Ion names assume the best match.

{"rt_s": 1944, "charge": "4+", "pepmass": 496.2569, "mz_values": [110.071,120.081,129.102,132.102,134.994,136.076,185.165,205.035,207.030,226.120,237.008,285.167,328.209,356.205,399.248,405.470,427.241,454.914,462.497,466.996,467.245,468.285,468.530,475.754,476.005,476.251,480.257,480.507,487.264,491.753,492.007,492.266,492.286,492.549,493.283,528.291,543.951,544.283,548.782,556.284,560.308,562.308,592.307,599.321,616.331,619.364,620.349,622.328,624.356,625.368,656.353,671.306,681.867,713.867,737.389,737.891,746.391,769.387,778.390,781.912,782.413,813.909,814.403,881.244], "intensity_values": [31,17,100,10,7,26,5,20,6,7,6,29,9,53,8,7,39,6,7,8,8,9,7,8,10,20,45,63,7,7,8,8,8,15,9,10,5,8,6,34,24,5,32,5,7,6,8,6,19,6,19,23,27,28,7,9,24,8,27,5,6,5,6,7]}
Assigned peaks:
imm. Y	136.076
b2	285.167
a3	328.209
b3	356.205
a4	399.248
b4	427.241
y11+++	476.251
precursor-CH4SO++++	480.257
precursor-CH4SO++++ M+1	480.507
precursor-H2O++++	491.753
precursor-H2O++++ M+1	492.007
a5	528.291
b5	556.284
y9-CH4SO++	560.308
y9++	592.307
y10-CH4SO++	624.356
y10++	656.353
b6	671.306
y11-CH4SO++	681.867
y11++	713.867
y12-CH4SO++	746.391
y12-H2O++	769.387
y12++	778.390
y13-CH4SO++	781.912
y13-CH4SO++ M+1	782.413
y13++	813.909
Peptide candidates:
1. RQAAEDKSWRVRYM(+15.99)VA (confidence 90%)
Modifications: oxidation on M14; Error: +1.7 ppm; Matched intensity: 59%; Cleavages seen: 6 of 15; Order not fixed by the main ion series: R1-Q2, S8-A16

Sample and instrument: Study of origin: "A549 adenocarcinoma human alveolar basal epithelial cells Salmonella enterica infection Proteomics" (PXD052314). Species in the dataset: Escherichia coli and Homo sapiens. Recorded for this sample: strain: A549; material: cells. No protease step here; the peptides were measured undigested. Fragmentation was carried out by HCD, with Orbitrap Exploris 480 as the instrument.